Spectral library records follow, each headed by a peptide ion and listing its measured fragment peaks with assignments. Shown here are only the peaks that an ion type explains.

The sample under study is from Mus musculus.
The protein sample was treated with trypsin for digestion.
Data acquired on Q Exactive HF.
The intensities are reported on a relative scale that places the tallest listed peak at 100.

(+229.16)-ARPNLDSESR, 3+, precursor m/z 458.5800
mz=102.0556 int=20 = imm E
mz=112.0875 int=35 = imm R-17
mz=157.1085 int=5 = y1-18
mz=158.0927 int=40 = y1-17
mz=175.1192 int=66 = y1
mz=189.0874 int=2 = int(SE-28)
mz=199.0714 int=5 = int(SE-18)
mz=201.1242 int=2 = int(LD-28)
mz=212.1036 int=16 = int(PN)
mz=217.0827 int=9 = int(SE)
mz=229.1192 int=3 = int(LD)
mz=229.1582 int=7 = b2^2
mz=230.1705 int=36 = whole tag
mz=244.1408 int=6 = y2-18
mz=245.1245 int=28 = y2-17
mz=262.1515 int=100 = y2
mz=269.1716 int=2 = b3-17^2
mz=273.2129 int=11 = a1
mz=301.2076 int=16 = b1
mz=326.1927 int=7 = b4-17^2
mz=334.7068 int=9 = b4^2
mz=373.1834 int=5 = y3-18
mz=391.1939 int=7 = y3
mz=440.2146 int=6 = int(PNLD)
mz=440.2826 int=76 = b2-17
mz=448.7619 int=75 = b6^2
mz=460.2154 int=5 = y4-18
mz=478.2266 int=75 = y4
mz=483.2727 int=5 = b7-18^2
mz=492.2781 int=12 = b7^2
mz=537.3347 int=9 = b3-17
mz=556.8013 int=9 = b8^2
mz=575.2415 int=6 = y5-18
mz=593.2536 int=31 = y5
mz=651.3786 int=41 = b4-17
mz=706.3387 int=13 = y6
mz=803.3546 int=5 = y7-17
mz=820.3790 int=11 = y7
mz=879.4885 int=5 = b6-17
mz=896.5192 int=9 = b6
mz=899.4202 int=3 = y8-18
mz=917.4361 int=23 = y8
ID confidence: probable

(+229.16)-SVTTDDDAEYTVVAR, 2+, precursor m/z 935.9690
mz=102.0556 int=7 = imm E
mz=112.0873 int=7 = imm R-17
mz=136.0759 int=42 = imm Y
mz=157.1086 int=3 = y1-18
mz=158.0927 int=14 = y1-17
mz=171.1129 int=4 = int(VA)
mz=173.1286 int=4 = int(VT-28)
mz=175.1191 int=68 = y1
mz=201.0874 int=8 = int(AE)
mz=201.1237 int=6 = int(VT)
mz=229.1297 int=16 = y2-17
mz=230.1704 int=100 = whole tag
mz=231.0618 int=4 = int(DD)
mz=246.1559 int=12 = y2
mz=247.1077 int=9 = int(YT-18)
mz=265.1190 int=9 = int(YT)
mz=289.2075 int=29 = a1
mz=316.1148 int=5 = int(DAE)
mz=317.2023 int=87 = b1
mz=328.1975 int=9 = y3-17
mz=345.2248 int=11 = y3
mz=346.0877 int=6 = int(DDD)
mz=376.1511 int=7 = int(EYT-18)
mz=388.2759 int=30 = a2
mz=394.1612 int=3 = int(EYT)
mz=398.2609 int=6 = b2-18
mz=416.2708 int=41 = b2
mz=431.1412 int=4 = int(DDAE)
mz=444.2934 int=10 = y4
mz=447.1357 int=7 = int(TDDD)
mz=465.1988 int=4 = int(AEYT)
mz=489.3221 int=6 = a3
mz=499.3078 int=6 = b3-18
mz=517.3186 int=28 = b3
mz=545.3412 int=10 = y5
mz=600.3560 int=5 = b4-18
mz=618.3677 int=13 = b4
mz=708.4053 int=32 = y6
mz=733.3943 int=29 = b5
mz=837.4472 int=5 = y7
mz=848.4216 int=25 = b6
mz=890.4723 int=4 = y8-18
mz=891.4629 int=3 = y8-17
mz=908.4849 int=79 = y8
mz=926.9577 int=6 = prec-18^2
mz=945.4360 int=5 = b7-18
mz=963.4481 int=53 = b7
mz=1005.4971 int=3 = y9-18
mz=1006.4911 int=7 = y9-17
mz=1016.4750 int=3 = b8-18
mz=1023.5127 int=36 = y9
mz=1034.4849 int=27 = b8
mz=1135.5382 int=6 = a9
mz=1138.5402 int=29 = y10
mz=1145.5215 int=5 = b9-18
mz=1163.5286 int=50 = b9
mz=1236.5380 int=4 = y11-17
mz=1253.5614 int=9 = y11
mz=1326.5880 int=7 = b10
mz=1354.6139 int=11 = y12
mz=1409.6298 int=9 = b11-18
mz=1427.6396 int=4 = b11
mz=1455.6594 int=15 = y13
mz=1554.7297 int=8 = y14
ID confidence: confident

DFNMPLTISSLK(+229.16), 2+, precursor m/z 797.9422
mz=104.0534 int=5 = imm M
mz=120.0812 int=40 = imm F
mz=183.1129 int=3 = int(IS-18)
mz=183.1494 int=30 = int(PL-28)
mz=187.1444 int=10 = int(LT-28)
mz=197.1289 int=4 = int(LT-18)
mz=201.1236 int=3 = int(IS)
mz=211.1446 int=22 = int(PL)
mz=215.1396 int=10 = int(LT)
mz=230.1705 int=68 = whole tag
mz=235.1080 int=100 = a2
mz=245.0925 int=4 = b2-18
mz=262.1190 int=11 = int(FN)
mz=263.1030 int=53 = b2
mz=294.1817 int=26 = int(PLT-18)
mz=312.1919 int=21 = int(PLT)
mz=342.1845 int=3 = int(MPL)
mz=359.1354 int=6 = b3-18
mz=376.2762 int=72 = y1
mz=377.1460 int=37 = b3
mz=489.3608 int=24 = y2
mz=508.1863 int=4 = b4
mz=576.3926 int=33 = y3
mz=645.4156 int=4 = y4-18
mz=663.4251 int=81 = y4
mz=776.5129 int=28 = y5
mz=859.5400 int=3 = y6-18
mz=877.5570 int=28 = y6
mz=990.6420 int=8 = y7
mz=1069.6794 int=3 = y8-18
mz=1087.6942 int=28 = y8
ID confidence: confident

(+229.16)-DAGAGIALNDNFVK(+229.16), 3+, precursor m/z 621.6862
mz=120.0811 int=13 = imm F
mz=157.1337 int=6 = int(IA-28)
mz=185.1287 int=3 = int(IA)
mz=202.0828 int=1 = int(ND-28)
mz=228.1344 int=3 = int(LN)
mz=230.0774 int=8 = int(ND)
mz=230.1704 int=24 = whole tag
mz=234.1231 int=2 = int(NF-28)
mz=262.1183 int=2 = int(NF)
mz=299.1717 int=1 = int(ALN)
mz=343.1604 int=2 = int(LND)
mz=344.1209 int=3 = int(NDN)
mz=345.1973 int=8 = b1
mz=359.2491 int=2 = y1-17
mz=376.2760 int=54 = y1
mz=377.1453 int=1 = int(DNF)
mz=388.2389 int=2 = a2
mz=414.1965 int=1 = int(ALND)
mz=416.2346 int=6 = b2
mz=473.2564 int=11 = b3
mz=475.3448 int=41 = y2
mz=491.1898 int=2 = int(NDNF)
mz=516.2985 int=7 = a4
mz=544.2935 int=20 = b4
mz=573.3206 int=4 = a5
mz=601.3151 int=100 = b5
mz=686.4044 int=19 = a6
mz=714.3995 int=45 = b6
mz=719.4329 int=2 = y4-17
mz=736.4579 int=7 = y4
mz=757.4465 int=2 = a7
mz=785.4366 int=39 = b7
mz=834.4590 int=2 = y5-17
mz=851.4846 int=4 = y5
mz=898.5217 int=4 = b8
mz=948.5032 int=3 = y6-17
mz=965.5259 int=2 = y6
ID confidence: confident